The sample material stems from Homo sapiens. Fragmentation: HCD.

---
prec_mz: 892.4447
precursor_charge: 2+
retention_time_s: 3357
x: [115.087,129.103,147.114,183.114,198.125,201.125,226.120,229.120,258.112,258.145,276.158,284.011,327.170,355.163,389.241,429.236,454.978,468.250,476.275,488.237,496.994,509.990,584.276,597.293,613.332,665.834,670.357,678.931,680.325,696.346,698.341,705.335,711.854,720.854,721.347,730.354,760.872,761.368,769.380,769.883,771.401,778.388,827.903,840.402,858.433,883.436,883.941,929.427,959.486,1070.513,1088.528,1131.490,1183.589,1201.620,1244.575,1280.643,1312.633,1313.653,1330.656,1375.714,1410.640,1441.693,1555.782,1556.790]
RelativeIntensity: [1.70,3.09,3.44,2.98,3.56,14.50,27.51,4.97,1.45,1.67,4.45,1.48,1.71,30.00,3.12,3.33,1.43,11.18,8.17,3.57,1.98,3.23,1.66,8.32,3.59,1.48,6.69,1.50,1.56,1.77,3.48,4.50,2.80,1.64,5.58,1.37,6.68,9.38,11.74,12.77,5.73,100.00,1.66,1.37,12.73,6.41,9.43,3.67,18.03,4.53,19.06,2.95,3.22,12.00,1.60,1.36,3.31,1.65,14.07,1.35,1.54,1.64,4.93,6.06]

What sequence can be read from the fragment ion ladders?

From precursor m/z 892.4447 and charge 2+, the neutral mass comes to 1782.875 Da.

y fragments, read from the C-terminus, starting with one water and one proton (19.018):
y1 147.114: +128.096 = K
y2 276.158: +129.044 = E
y3 389.241: +113.083 = L/I
y4 476.275: +87.034 = S
y5 613.332: +137.057 = H
y6 670.357: +57.025 = G
y7 771.401: +101.044 = T
y8 858.433: +87.032 = S
y9 959.486: +101.053 = T
y10 1088.528: +129.042 = E
y11 1201.620: +113.092 = L/I
y12 1330.656: +129.036 = E
y14 1555.782: +225.126 = a mass that would fit P + Q
MH+ exceeds the last y ion by 228.10, corresponding to a mass that would fit D + L/I, or E + V, or M + P, or N + N

Putting the steps together: <gap 228.10><gap 225.126>ELETSTGHSLEK. This is not a full sequence. Mass does not tell L from I, so L stands for either.

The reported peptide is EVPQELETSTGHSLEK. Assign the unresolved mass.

EV weighs 228.111, for the gap of 228.10.
PQ weighs 225.111, for the gap of 225.126.
Calculated mass 1782.864 Da; observed 1782.875 Da.

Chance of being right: 99%
Peak labels:
m/z 147.114: y1+
m/z 276.158: y2+
m/z 389.241: y3+
m/z 476.275: y4+
m/z 613.332: y5+
m/z 670.357: y6+
m/z 771.401: y7+
m/z 858.433: y8+
m/z 959.486: y9+
m/z 1088.528: y10+
m/z 1201.620: y11+
m/z 1330.656: y12+
m/z 665.834: y12++
m/z 1555.782: y14+
m/z 778.388: y14++
m/z 229.120: b2+
m/z 129.103: y1-H2O+
m/z 258.145: y2-H2O+
m/z 1070.513: y10-H2O+
m/z 1183.589: y11-H2O+
m/z 1312.633: y12-H2O+
m/z 1441.693: y13-NH3+
m/z 720.854: y13-H2O++
m/z 721.347: y13-NH3++
m/z 769.380: y14-H2O++
m/z 769.883: y14-NH3++
m/z 201.125: a2+
m/z 883.436: p-H2O++
m/z 883.941: p-NH3++
m/z 198.125: internal-PQ-CO
m/z 226.120: internal-PQ
m/z 258.112: internal-QE
m/z 355.163: internal-PQE
m/z 468.250: internal-PQEL
m/z 597.293: internal-PQELE
m/z 698.341: internal-PQELET
m/z 1556.790: y14+ isotope